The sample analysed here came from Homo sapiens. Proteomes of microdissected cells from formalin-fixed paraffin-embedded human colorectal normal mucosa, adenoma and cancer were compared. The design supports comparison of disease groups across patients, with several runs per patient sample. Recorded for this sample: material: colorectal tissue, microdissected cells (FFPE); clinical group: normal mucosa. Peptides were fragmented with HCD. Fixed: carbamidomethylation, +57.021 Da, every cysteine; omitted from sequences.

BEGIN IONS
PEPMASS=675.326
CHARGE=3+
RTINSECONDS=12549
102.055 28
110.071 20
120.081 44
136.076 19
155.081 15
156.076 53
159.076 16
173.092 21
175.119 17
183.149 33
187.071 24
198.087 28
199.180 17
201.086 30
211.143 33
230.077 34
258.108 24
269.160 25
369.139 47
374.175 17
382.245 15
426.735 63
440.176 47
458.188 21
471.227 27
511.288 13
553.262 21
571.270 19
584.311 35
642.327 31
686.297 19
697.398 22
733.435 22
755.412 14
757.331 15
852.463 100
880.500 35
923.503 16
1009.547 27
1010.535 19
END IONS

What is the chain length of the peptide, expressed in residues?
20 residues.

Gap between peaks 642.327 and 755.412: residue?
Peak-to-peak difference 113.085; matches leucine or isoleucine (L/I), residue mass 113.084.

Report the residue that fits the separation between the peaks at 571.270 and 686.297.
Observed difference: 115.027. Matching residue: aspartate (D). Residue mass: 115.027.

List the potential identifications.
EAADAIDAEGASAPLMELLH
Conf.: high

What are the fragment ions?
- 156.08: y1 +H
- 269.16: y2 +L
- 382.25: y3 +L
- 511.29: y4 +E
- 642.33: y5 +M
- 755.41: y6 +L
- 852.46: y7 +P
- 426.74: y7++
- 923.50: y8 +A
- 1010.54: y9 +S
- 201.09: b2 +EA
- 458.19: b5 +ADA
- 571.27: b6 +I
- 686.30: b7 +D
- 757.33: b8 +A
- 369.14: b4-H2O
- 440.18: b5-H2O
- 553.26: b6-H2O
- 102.06: a1
- 173.09: a2
- 159.08: int(AS)
- 183.15: int(PL-CO)
- 187.07: int(AD)
- 211.14: int(PL)
- 258.11: int(AAD)
- 374.18: int(LME)
- 471.23: int(PLME)
- 584.31: int(PLMEL)
- 697.40: int(PLMELL)
- 110.07: immonium H

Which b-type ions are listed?
b2, b5, b6, b7 and b8.